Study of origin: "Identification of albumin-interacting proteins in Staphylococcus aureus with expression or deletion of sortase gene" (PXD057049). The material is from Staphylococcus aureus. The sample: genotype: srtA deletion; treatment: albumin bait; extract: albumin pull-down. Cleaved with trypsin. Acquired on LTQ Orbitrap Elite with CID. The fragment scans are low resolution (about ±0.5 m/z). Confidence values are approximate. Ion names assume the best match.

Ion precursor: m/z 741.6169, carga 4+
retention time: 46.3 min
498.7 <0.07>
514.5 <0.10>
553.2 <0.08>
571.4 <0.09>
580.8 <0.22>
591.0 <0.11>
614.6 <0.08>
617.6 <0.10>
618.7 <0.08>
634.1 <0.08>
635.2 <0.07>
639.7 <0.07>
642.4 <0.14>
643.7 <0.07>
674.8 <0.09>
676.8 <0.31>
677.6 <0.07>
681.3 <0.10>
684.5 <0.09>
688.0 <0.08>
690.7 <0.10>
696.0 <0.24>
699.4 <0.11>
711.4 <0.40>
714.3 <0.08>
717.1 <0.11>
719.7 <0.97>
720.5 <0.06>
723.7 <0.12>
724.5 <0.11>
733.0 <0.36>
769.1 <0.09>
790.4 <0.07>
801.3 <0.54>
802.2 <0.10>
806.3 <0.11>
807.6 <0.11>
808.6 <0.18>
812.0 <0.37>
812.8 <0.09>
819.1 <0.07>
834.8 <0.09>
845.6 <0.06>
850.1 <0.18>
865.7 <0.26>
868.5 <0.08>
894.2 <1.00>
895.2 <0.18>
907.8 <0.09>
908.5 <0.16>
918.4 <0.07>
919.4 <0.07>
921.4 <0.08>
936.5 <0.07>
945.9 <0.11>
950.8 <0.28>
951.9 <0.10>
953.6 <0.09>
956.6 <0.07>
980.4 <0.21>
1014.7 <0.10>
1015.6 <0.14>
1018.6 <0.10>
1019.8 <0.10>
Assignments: 801.3 is y13++; 894.2 is y15++; 950.8 is y16++; 1014.7 is y17++; 676.8 is y17+++; 936.5 is b7; 918.4 is b7-H2O; 919.4 is b7-NH3; 719.7 is y12++ or y18+++; 865.7 is y14++ or b14++
What it could be:
1. QNC(pam)DQFEKLGEYGFQNALIVRYTR (confidence 65%)
Precursor neutral mass: 2962.438 Da